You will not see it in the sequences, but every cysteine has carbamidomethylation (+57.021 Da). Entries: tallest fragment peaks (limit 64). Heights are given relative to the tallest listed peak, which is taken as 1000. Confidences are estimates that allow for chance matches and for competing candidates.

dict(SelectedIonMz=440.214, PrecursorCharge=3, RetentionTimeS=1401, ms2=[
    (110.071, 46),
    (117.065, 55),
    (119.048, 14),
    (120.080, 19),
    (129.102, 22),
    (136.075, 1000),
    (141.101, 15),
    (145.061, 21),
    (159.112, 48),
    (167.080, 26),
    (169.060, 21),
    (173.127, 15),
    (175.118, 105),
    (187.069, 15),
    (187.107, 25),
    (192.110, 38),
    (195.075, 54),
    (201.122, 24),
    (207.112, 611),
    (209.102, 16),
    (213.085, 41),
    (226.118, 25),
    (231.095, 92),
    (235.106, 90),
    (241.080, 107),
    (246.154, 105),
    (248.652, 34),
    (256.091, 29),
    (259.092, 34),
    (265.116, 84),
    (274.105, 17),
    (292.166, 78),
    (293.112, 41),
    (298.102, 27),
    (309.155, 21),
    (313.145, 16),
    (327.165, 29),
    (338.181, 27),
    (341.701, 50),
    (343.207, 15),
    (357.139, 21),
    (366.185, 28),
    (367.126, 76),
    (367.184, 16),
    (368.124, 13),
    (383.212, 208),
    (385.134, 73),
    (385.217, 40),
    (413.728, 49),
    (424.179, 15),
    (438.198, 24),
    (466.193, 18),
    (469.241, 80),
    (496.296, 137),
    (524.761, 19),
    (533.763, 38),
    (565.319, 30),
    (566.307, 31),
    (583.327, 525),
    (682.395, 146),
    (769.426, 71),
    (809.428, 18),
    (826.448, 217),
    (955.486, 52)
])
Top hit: AYEEGSVSLHAR [almost certain]
Mods: none
Elemental formula: C56H87N17O20
Monoisotopic mass: 1317.6313 Da
Intensity explained: 87%
Bonds covered: 10 of 11
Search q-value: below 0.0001
Peaks accounted for: y1 175.118, y2 246.154, y3 383.212, y3^2 192.110, y4 496.296, y4^2 248.652, y5 583.327, y5^2 292.166, y6 682.395, y6^2 341.701, y7 769.426, y7^2 385.217, y8 826.448, y8^2 413.728, y9 955.486, b2 235.106, y3-NH3 366.185, y5-H2O 565.319, y5-NH3 566.307, y8-NH3 809.428, y9-H2O^2 469.241, y10-H2O^2 533.763, a2 207.112, int GS-CO 117.065, int GS 145.061, int SV-CO 159.112, int EG-H2O 169.060, int SL-CO 173.127, int EG 187.069, int SV 187.107, int SL 201.122, int HA 209.102, int EE-CO 231.095, int EE-H2O 241.080, int EE 259.092, int YE-CO 265.116, int YE 293.112, int SLH 338.181, immonium H 110.071, immonium Y 136.075

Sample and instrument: The peptides result from digestion with trypsin. Data were collected with HCD fragmentation on Orbitrap Exploris 480.